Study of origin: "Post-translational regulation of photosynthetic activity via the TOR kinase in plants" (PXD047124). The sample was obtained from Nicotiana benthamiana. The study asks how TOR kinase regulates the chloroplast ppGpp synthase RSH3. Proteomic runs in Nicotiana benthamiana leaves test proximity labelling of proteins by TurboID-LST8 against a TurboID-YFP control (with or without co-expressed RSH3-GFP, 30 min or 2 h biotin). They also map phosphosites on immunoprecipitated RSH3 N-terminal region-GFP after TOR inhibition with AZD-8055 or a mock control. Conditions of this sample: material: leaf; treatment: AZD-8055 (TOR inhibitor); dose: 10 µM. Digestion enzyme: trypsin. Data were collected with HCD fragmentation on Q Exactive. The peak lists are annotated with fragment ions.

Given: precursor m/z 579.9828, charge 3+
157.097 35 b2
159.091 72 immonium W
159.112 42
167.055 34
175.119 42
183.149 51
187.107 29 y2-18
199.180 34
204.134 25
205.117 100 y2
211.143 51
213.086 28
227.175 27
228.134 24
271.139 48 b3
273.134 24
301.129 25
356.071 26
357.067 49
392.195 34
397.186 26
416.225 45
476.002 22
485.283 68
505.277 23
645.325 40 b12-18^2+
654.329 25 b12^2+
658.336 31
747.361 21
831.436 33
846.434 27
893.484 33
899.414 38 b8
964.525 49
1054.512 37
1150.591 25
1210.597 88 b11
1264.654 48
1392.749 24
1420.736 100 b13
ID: GVNWASFHPTLPLIVS
Certainty: highly likely
Molecular formula: C83H124N20O21; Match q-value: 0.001; Termini: one end was not made by the enzyme